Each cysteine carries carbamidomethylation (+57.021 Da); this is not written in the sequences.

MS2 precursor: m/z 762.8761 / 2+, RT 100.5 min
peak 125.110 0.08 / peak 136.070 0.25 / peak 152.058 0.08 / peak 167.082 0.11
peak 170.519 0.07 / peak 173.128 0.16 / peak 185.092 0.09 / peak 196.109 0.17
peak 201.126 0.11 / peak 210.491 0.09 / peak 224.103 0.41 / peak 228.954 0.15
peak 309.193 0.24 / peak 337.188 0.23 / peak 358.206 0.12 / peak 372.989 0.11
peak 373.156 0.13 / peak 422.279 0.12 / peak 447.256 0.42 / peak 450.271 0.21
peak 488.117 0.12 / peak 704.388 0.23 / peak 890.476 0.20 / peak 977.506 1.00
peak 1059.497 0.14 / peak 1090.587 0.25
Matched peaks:
y(4)+ 447.256
y(7)+ +SAV 704.388
y(8)+ +W 890.476
y(9)+ +S 977.506
y(10)+ +L 1090.587
y(3)-H2O+ 358.206
b(3)-H3PO4+ 224.103
b(4)-H3PO4+ 337.188
b(5)-H3PO4+ 450.271
LS-CO internal 173.128
LS internal 201.126
Match: GS[+79.9663]PLLSWSAVAQTK - 0.90
Mods: phosphorylation on S2
Formula: C65H106N17O23P
Monoisotopic mass: 1523.7385 Da
Error: -0.6 ppm
Explained intensity: 63%
From protein: BAH and coiled-coil domain-containing protein 1 (BAHCC1, Q9P281)
Position in protein: 2123-2136
Taxon: Homo sapiens
Order not fixed by the main ion series: G1-L4, S8-V10, A11-K14

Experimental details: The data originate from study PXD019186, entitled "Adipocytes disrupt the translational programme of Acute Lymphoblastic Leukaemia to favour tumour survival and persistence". Source species: Homo sapiens. The study asks how bone marrow adipocytes change the signalling of acute lymphoblastic leukaemia cells. Nalm-6 cells were co-cultured with 3T3-L1 adipocytes or pre-adipocytes for 24 or 72 h, then profiled by label-free phosphoproteomics. There were two biological replicates per condition, each injected twice. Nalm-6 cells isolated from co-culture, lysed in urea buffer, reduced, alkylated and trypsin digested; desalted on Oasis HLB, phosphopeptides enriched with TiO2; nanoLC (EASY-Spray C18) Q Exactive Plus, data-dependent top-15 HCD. The sample: strain: Nalm-6; material: leukaemia cells isolated from co-culture; health: acute lymphoblastic leukaemia; medium: RPMI 1640 with 10% FBS; extract: phosphopeptides (TiO2 enrichment). Protease for the digest: trypsin.